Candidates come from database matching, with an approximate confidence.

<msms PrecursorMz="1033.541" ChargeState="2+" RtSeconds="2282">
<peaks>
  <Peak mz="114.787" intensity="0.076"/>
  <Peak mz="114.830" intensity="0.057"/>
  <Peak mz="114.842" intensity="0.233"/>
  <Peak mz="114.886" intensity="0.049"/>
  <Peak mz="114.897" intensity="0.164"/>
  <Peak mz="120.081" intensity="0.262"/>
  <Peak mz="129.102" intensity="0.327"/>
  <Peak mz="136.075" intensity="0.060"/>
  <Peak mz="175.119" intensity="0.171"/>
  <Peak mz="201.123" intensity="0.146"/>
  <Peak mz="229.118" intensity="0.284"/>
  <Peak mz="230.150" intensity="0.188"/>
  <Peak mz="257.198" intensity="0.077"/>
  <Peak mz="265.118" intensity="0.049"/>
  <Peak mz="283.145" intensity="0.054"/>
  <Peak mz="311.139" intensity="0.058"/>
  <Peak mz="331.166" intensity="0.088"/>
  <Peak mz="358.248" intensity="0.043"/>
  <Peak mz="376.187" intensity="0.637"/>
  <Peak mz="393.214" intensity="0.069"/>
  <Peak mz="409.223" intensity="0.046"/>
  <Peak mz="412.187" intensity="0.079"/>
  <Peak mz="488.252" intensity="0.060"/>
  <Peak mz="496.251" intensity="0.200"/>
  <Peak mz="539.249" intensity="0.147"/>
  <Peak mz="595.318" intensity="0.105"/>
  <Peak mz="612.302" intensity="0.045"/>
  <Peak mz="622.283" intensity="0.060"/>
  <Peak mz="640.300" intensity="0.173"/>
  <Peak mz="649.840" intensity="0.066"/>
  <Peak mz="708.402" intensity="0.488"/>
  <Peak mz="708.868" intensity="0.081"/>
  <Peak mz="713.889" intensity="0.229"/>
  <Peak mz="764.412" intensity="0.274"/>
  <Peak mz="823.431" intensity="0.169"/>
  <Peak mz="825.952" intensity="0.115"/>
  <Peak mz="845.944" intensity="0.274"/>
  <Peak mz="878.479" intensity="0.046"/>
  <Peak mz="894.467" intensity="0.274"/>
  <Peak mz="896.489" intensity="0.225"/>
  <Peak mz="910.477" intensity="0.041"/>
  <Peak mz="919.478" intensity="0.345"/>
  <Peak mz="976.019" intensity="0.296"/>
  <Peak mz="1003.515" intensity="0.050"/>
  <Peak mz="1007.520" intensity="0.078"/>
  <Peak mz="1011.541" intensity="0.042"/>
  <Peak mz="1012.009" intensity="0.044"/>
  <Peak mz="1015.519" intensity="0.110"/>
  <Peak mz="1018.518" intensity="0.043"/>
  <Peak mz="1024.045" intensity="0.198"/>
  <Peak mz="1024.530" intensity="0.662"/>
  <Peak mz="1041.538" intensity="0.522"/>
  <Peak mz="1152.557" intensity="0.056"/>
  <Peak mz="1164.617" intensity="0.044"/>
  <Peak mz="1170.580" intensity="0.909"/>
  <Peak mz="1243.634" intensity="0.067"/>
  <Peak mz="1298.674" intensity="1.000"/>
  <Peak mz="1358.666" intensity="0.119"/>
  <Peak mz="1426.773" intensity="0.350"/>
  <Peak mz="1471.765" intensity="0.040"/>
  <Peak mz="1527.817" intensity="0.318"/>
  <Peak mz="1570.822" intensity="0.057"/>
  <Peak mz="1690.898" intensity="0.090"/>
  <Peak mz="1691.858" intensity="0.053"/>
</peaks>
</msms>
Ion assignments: {"175.119": "y1 +R", "409.223": "y3 +YA", "496.251": "y4 +S", "595.318": "y5 +V", "708.402": "y6 +L", "823.431": "y7 +D", "894.467": "y8 +A", "1041.538": "y9 +F", "1170.580": "y10 +E", "1298.674": "y11 +K", "649.840": "y11++", "1426.773": "y12 +K", "713.889": "y12++", "1527.817": "y13 +T", "764.412": "y13++", "845.944": "y14++ +Y", "919.478": "y15++ +F", "976.019": "y16++ +L", "229.118": "b2 +DL", "376.187": "b3 +F", "539.249": "b4 +Y", "640.300": "b5 +T", "896.489": "b7 +KK", "1243.634": "b10 +EFA", "1358.666": "b11 +D", "1570.822": "b13 +LV", "910.477": "y15-H2O++", "622.283": "b5-H2O", "878.479": "b7-H2O", "1007.520": "b8-H2O", "201.123": "a2", "612.302": "a5", "1024.530": "p-H2O++", "230.150": "int TK", "257.198": "int KK", "265.118": "int YT", "283.145": "int FY-CO", "311.139": "int FY", "358.248": "int TKK", "393.214": "int YTK", "412.187": "int FYT", "120.081": "imm F", "136.075": "imm Y"}
Likeliest peptide: DLFYTKKEFADLVSYAR, almost certain, 99%
Modified residues: none
Chemical formula: C97H144N22O28
Matched intensity: 83%
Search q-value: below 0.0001
Protein: Beta-hexosaminidase Amuc_2136 (Amuc_2136, B2UPR7)
Location: 313-329
Organism: Akkermansia muciniphila
Neutral mass: 2065.067 Da
Order taken from the database: Y15-A16

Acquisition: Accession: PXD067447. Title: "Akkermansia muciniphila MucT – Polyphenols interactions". Species of origin: Akkermansia muciniphila ATCC BAA-835. Proteolytic enzyme: trypsin. Measured on Orbitrap Exploris 480 (HCD).